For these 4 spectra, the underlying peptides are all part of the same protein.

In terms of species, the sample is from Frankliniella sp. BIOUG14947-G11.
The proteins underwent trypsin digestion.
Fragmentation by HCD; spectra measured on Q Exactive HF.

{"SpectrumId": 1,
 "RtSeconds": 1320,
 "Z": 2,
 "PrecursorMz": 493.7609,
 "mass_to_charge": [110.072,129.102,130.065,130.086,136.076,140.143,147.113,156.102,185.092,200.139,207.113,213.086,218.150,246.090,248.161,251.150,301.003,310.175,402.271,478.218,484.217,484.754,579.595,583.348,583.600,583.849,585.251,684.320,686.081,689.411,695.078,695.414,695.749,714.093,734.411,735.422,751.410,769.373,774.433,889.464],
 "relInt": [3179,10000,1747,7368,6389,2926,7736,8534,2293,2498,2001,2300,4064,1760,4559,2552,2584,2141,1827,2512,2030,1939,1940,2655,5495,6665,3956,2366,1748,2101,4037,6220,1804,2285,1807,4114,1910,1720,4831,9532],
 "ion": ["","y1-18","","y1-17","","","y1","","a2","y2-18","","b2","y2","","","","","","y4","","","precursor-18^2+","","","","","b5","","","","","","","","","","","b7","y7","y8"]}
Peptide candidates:
1. PDGK(lac)DLAAK - 0.90

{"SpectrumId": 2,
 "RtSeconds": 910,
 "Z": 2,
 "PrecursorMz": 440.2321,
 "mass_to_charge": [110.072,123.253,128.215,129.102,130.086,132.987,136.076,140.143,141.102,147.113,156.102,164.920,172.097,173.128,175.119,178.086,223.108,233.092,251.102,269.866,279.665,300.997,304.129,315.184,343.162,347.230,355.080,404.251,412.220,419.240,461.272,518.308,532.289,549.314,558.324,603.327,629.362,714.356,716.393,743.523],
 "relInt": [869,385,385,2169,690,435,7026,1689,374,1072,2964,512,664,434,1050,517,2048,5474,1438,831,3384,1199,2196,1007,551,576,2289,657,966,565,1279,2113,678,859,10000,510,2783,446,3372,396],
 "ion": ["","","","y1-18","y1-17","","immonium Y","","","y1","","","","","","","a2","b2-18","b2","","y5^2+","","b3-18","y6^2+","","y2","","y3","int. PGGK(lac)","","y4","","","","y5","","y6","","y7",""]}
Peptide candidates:
1. YSAPGGK(lac)K - 0.90

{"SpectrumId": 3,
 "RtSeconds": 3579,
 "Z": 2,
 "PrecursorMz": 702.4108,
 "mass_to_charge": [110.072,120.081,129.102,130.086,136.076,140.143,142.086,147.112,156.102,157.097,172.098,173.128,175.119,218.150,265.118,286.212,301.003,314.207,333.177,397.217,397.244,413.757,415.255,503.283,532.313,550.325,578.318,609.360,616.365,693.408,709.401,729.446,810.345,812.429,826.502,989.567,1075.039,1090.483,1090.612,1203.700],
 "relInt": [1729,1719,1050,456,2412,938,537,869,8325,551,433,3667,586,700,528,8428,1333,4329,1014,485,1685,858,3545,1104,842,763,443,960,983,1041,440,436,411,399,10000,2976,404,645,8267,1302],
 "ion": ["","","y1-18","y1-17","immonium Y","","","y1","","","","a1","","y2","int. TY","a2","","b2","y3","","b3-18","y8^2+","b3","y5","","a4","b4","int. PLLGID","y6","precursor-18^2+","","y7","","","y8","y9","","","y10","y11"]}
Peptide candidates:
1. K(lac)LTYPLLGIDAK - 0.90

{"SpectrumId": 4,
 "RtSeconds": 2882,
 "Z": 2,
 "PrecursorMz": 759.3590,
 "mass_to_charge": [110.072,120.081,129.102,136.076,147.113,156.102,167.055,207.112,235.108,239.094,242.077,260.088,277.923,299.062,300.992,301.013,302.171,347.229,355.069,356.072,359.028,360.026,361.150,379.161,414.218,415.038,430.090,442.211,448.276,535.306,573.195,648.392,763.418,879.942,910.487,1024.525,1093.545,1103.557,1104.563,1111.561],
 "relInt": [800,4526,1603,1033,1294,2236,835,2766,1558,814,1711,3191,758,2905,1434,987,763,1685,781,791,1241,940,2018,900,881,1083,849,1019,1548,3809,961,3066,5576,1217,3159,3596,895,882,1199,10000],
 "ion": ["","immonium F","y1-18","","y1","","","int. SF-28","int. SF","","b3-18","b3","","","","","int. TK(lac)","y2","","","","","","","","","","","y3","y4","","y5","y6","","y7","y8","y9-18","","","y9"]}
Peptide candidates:
1. GDSFSNFDLSTK(lac)K - 0.90

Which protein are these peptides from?
Apolipophorins (LOC113210405, A0A9C6UD72, Frankliniella occidentalis).